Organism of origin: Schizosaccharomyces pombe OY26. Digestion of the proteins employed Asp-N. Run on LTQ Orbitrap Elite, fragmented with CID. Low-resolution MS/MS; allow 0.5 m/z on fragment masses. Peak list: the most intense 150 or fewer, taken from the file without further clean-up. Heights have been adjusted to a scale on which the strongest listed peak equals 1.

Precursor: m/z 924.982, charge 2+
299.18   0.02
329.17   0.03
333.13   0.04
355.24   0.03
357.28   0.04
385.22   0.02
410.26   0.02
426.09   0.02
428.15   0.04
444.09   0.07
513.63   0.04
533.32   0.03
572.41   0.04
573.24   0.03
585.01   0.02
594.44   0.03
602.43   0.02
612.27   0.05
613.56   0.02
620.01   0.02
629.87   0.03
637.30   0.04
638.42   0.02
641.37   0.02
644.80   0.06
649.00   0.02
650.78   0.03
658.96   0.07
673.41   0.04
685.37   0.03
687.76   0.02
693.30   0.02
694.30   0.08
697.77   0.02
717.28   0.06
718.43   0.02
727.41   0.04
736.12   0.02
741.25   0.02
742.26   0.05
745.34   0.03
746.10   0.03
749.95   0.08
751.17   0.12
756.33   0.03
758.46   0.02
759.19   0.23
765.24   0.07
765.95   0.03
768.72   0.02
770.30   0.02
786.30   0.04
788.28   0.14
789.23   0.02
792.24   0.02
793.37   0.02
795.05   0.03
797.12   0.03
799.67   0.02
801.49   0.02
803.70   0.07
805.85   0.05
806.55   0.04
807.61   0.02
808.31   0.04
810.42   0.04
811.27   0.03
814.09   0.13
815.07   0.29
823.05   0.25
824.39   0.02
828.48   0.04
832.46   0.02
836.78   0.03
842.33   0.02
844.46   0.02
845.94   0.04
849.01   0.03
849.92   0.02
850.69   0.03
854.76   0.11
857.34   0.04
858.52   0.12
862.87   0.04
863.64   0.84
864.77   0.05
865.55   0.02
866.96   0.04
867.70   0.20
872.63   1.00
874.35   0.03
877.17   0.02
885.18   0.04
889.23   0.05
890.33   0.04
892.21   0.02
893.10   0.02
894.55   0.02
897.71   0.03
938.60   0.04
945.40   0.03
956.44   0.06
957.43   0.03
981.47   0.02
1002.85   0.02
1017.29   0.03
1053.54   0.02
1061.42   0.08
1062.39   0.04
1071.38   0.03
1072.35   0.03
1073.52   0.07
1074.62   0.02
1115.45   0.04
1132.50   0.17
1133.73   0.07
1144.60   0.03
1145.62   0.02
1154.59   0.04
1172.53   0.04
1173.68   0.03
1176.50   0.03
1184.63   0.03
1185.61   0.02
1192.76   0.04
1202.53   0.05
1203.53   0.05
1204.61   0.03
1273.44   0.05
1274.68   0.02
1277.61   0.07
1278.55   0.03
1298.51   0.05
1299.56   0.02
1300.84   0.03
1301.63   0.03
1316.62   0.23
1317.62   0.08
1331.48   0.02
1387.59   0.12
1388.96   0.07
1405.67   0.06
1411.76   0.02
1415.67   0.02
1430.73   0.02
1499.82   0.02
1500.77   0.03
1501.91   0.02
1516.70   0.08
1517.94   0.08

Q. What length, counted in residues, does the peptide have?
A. 17 amino acid residues.

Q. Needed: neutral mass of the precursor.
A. 1847.949 Da, obtained as 2 × (m/z − 1.00728).

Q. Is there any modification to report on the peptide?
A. Modifications to report: none.

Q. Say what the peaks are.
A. y3 at 333.13, y5 at 533.32, y7 at 717.28, y10 at 1061.42, y11 at 1176.50, y12 at 1277.61, y13 at 1405.67, y16++ at 867.70, b7 at 788.28, b10 at 1132.50, b12 at 1316.62, b13 at 1387.59, b14 at 1516.70, b15++ at 823.05, b16++ at 872.63, y16-H2O++ at 858.52, b10-NH3 at 1115.45, b15-H2O++ at 814.09, b16-H2O++ at 863.64, y7 iso1 at 718.43, b7 iso1 at 789.23, y10 iso1 at 1062.39, y12 iso1 at 1278.55, b12 iso1 at 1317.62

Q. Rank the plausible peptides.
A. DKAEKTDKTDAIAEKVS - 0.99

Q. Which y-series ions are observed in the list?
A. y3, y5, y7, y10, y11, y12, y13 and y16.